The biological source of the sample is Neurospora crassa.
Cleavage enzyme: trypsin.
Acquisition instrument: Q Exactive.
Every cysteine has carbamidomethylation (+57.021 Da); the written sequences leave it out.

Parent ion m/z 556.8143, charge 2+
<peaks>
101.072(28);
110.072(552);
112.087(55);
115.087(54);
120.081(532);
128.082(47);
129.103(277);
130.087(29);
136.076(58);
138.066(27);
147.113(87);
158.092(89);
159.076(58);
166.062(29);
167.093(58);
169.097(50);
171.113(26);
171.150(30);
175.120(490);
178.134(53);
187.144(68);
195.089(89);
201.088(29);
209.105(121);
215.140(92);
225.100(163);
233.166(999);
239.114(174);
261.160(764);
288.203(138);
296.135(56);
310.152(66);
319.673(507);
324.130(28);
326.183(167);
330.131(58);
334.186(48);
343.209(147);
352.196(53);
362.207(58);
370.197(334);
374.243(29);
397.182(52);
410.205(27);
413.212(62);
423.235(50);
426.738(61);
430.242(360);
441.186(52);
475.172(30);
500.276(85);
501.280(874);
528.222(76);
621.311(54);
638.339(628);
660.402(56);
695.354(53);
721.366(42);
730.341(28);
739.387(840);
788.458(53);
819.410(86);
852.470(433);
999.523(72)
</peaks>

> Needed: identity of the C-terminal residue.
Residue: arginine (R).

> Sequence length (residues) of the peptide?
Its length is 10 residues.

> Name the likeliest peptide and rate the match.
IFITHASPAR
Est. probability: 99%

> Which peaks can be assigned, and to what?
233.166  a2
501.280  y5
739.387  y7
261.160  b2
638.339  y6
110.072  immonium H
120.081  immonium F
319.673  y6^2
175.120  y1
852.470  y8
430.242  y4
370.197  y7^2
239.114  TH internal
326.183  y3-NH3
343.209  y3
209.105  HA internal
215.140  IT internal
158.092  y1-NH3
500.276  y9^2
187.144  IT-CO internal
310.152  THA internal
413.212  y4-NH3
426.738  y8^2
362.207  FIT internal
159.076  AS internal
296.135  HAS internal
112.087  immonium R-NH3
621.311  y6-NH3
352.196  ITH internal
397.182  THAS internal
423.235  ITHA internal
169.097  PA internal
334.186  ITH-H2O internal
374.243  b3

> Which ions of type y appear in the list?
y1, y3, y4, y5, y6, y7, y8 and y9.

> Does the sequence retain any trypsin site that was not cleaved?
None were missed.

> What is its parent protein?
Ser/Thr protein phosphatase (NCU09861, V5IL20), residues 248 to 257.